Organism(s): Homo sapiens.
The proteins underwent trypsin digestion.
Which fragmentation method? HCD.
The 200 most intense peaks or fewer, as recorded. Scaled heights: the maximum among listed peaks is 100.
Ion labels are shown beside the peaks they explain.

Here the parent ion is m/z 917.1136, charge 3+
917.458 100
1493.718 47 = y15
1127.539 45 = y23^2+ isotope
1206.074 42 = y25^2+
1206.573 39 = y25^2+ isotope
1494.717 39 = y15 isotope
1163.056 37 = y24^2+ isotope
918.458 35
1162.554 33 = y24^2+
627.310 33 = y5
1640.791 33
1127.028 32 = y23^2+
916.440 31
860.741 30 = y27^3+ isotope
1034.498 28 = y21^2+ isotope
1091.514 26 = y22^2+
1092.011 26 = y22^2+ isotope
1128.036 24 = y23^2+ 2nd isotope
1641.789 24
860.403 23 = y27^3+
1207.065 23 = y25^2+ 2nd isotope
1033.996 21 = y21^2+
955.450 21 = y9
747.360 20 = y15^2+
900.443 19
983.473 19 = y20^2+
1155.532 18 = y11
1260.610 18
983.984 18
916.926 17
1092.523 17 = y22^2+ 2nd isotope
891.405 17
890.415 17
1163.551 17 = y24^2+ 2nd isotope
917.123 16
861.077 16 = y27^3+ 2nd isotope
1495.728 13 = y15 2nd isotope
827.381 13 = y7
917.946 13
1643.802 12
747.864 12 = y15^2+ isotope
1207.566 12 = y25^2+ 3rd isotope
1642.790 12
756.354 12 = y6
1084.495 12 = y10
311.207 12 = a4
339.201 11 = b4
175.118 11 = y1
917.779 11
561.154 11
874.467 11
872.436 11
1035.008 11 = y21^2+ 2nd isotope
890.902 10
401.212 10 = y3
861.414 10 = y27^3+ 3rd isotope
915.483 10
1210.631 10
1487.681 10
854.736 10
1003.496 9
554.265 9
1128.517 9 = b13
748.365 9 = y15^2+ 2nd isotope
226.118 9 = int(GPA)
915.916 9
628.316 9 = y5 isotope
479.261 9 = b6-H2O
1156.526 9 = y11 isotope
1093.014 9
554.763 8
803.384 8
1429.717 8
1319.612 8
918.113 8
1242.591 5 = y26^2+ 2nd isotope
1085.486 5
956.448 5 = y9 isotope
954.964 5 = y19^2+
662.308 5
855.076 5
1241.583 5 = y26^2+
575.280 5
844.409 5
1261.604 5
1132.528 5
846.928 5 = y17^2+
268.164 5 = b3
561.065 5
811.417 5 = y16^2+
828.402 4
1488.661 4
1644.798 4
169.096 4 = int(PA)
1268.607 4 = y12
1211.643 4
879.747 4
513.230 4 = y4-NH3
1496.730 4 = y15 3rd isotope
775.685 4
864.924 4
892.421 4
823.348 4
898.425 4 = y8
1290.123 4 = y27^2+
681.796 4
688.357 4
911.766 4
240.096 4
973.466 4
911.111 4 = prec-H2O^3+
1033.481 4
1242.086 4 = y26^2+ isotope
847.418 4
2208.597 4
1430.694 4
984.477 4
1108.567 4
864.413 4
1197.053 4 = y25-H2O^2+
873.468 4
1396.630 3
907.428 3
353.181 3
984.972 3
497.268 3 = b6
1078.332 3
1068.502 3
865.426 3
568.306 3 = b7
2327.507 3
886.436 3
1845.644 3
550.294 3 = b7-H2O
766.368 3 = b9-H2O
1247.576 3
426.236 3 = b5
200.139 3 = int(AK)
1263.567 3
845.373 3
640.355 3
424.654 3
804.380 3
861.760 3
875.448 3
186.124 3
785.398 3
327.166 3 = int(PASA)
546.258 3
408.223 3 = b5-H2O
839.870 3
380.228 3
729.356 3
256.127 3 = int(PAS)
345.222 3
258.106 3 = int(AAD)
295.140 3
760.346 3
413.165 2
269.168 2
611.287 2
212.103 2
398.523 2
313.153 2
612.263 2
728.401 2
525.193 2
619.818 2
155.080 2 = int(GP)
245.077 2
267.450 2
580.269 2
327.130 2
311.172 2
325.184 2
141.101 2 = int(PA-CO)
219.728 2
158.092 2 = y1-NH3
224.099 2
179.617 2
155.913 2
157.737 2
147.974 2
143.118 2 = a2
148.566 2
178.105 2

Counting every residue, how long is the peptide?
The peptide is 29 residues long.

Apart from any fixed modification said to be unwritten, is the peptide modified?
Yes. Reportable: deamidation on Q28.

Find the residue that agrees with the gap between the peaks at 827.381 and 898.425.
Gap 71.044: alanine (A), residue mass 71.037.

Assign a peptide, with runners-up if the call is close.
LGPASAADTGSEAKPGALAEGAAEPEPQ(+0.98)R - confident